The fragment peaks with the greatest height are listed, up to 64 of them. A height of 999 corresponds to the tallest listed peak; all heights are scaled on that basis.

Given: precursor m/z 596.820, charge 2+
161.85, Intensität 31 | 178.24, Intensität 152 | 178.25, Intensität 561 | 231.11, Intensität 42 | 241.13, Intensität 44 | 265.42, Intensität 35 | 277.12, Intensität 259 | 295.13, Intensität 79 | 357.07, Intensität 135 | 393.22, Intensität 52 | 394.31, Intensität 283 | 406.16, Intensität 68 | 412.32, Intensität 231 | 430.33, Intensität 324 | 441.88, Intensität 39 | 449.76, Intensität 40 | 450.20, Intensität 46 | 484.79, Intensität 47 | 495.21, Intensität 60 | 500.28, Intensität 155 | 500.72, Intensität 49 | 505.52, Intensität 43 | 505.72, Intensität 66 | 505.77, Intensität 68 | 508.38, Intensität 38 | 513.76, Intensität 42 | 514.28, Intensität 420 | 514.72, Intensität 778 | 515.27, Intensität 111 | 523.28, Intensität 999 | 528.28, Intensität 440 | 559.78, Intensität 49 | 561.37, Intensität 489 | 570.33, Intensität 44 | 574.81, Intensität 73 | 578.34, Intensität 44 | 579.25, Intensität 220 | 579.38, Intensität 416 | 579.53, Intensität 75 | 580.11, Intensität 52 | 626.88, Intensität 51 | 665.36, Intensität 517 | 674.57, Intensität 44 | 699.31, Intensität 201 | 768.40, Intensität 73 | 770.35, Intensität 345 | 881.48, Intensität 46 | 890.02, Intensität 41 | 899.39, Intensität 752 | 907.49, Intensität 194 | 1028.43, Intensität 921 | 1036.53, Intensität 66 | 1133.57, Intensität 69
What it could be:
1. RELETRLEF, probability 99%
Theoretical neutral mass: 1191.6248 Da
Share of listed intensity explained: 23%
Bonds covered: 6 of 8
Source protein: Unconventional myosin-XVIIIa (MYO18A, Q92614)
Position in protein: 1825-1833
Taxon: Homo sapiens
Residues whose order the peaks leave open: L3-E4, T5-R6
Assigned peaks: y_2-H2O = 277.12, y_2 = 295.13, b_6^2 = 393.22, b_7^2 = 449.76, a_4 = 500.28, b_8-NH3^2 = 505.77, b_8^2 = 514.28, b_4 = 528.28, y_5 = 665.36, b_6-NH3 = 768.40, b_7-NH3 = 881.48, y_7 = 907.49, y_8 = 1036.53
Further peaks fit a co-eluting peptide: RYSEYAEEF (2+, m/z 597.26): y_4 = 495.21, b_5 = 699.31, b_6 = 770.35, b_7 = 899.39, b_8 = 1028.43

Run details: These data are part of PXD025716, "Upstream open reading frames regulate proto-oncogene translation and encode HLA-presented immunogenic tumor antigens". The sample was taken from Homo sapiens. Was there a digestion step? No, the peptides were measured without protease treatment. Method used for fragmentation: CID.